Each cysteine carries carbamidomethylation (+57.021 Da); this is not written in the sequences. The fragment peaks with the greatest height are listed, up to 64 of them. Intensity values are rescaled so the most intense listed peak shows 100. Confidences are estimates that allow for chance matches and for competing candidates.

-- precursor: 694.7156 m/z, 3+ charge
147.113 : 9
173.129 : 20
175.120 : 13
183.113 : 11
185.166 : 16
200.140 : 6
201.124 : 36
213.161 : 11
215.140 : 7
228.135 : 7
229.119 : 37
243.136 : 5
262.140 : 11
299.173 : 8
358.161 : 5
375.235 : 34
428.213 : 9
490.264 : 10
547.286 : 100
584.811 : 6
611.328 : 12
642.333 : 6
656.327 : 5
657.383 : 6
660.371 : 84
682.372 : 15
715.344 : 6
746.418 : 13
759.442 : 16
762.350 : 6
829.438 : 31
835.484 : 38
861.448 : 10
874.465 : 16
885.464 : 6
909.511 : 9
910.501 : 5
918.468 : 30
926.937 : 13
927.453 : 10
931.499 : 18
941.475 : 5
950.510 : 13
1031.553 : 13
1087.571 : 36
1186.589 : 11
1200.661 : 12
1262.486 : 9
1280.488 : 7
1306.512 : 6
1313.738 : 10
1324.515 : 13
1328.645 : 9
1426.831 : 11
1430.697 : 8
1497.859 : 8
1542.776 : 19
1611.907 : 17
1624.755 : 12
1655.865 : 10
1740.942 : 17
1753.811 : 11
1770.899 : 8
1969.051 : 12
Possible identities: {"LDLENAILIHDPQHALAAK": "99%"}
Modifications: none | Formula: C93H152N26O28 | Theoretical neutral mass: 2081.1269 Da | Mass error: -0.9 ppm | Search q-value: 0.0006 | Precursor neutral mass: 2081.125 Da | Residues the ladder does not order: P12-A18
Peak labels:
147.113  y1
200.140  y2-H2O
201.124  a2
229.119  b2
299.173  int(NAI)
358.161  int(DLE)
428.213  int(LENA)
656.327  b6
657.383  y12²⁺
835.484  y8
950.510  y9
1087.571  y10
1200.661  y11
1313.738  y12
1426.831  y13
1497.859  y14
1611.907  y15
1740.942  y16
1969.051  y18

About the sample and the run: Species of origin: Enterobacter cloacae. Digestion protease: trypsin. These spectra were measured on Q Exactive Plus. These are deconvoluted peaks, so an ion of higher charge, the precursor included, can appear at its 1+ m/z.